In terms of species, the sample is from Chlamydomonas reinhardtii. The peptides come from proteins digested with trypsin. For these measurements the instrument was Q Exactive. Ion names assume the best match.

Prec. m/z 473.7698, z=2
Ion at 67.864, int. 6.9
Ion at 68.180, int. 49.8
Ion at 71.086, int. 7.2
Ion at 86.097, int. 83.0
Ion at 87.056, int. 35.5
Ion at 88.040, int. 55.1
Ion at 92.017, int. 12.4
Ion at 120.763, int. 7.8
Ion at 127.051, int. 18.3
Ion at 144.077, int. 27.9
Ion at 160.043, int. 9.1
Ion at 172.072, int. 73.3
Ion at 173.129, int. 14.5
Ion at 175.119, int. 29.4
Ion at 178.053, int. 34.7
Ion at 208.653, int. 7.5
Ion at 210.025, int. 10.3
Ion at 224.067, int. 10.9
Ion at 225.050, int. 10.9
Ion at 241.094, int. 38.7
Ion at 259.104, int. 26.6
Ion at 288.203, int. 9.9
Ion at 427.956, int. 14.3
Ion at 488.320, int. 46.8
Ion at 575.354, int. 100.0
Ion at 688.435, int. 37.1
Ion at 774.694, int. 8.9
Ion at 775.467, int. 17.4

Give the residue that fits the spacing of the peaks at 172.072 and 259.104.
Difference 87.032, in line with serine (S) (residue mass 87.032).

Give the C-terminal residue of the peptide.
Arginine, i.e. R.

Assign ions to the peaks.
mz,ion
175.119,y1+ +R
288.203,y2+ +L
488.320,y4+ +SL
575.354,y5+ +S
688.435,y6+ +L
775.467,y7+ +S
172.072,b2+ +NG
259.104,b3+ +S
241.094,b3-H2O+
87.056,a1+
144.077,a2+
86.097,Imm-L/I

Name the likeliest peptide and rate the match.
{"NGSLSSLLR": "almost certain"}